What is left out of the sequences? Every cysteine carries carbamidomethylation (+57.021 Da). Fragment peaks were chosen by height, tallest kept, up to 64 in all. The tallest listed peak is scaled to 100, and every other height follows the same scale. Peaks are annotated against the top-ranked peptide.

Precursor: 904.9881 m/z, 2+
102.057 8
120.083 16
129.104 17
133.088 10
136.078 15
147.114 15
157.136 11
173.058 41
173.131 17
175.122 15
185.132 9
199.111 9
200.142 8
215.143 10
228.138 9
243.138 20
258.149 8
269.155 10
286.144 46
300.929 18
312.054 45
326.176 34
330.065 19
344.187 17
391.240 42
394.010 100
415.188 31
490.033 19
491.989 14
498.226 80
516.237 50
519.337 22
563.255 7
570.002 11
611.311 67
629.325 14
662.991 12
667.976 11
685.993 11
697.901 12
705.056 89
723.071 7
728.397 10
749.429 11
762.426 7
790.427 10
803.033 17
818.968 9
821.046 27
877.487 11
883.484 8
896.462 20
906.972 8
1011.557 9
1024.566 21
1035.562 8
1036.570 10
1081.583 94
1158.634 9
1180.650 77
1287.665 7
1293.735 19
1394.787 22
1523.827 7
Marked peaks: 147.114 y1 +K, 391.240 y3 +PF, 519.337 y4 +K, 749.429 y6 +TE, 877.487 y7 +Q, 1024.566 y8 +F, 1081.583 y9 +G, 1180.650 y10 +V, 1293.735 y11 +I, 1394.787 y12 +T, 697.901 y12^2, 1523.827 y13 +E, 762.426 y13^2, 818.968 y14^2 +L, 173.058 b1 +[+43.0058]-E, 286.144 b2 +L, 415.188 b3 +E, 516.237 b4 +T, 629.325 b5 +I, 728.397 b6 +V, 129.104 y1-18, 498.226 b4-18, 611.311 b5-18, 258.149 a2, 215.143 int. TI, 243.138 int. LE, 326.176 int. LET-18, 344.187 int. LET, 102.057 imm E, 120.083 imm F
Possible identities: {"[+43.0058]-ELETIVGFQTEKPFK": "strong"}
Mods: carbamylation on the N-terminus; Monoisotopic mass: 1807.9356 Da; Error: +14.4 ppm; Intensity explained: 58%; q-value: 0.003; Neutral mass: 1807.962 Da; Order taken from the database: T10-E11, P13-F14

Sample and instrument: Experimental condition: material: bacterial cells; medium: meat simulation medium; time: exponential growth phase. Protein cleavage by trypsin. Fragmentation by HCD; spectra measured on Q Exactive HF-X.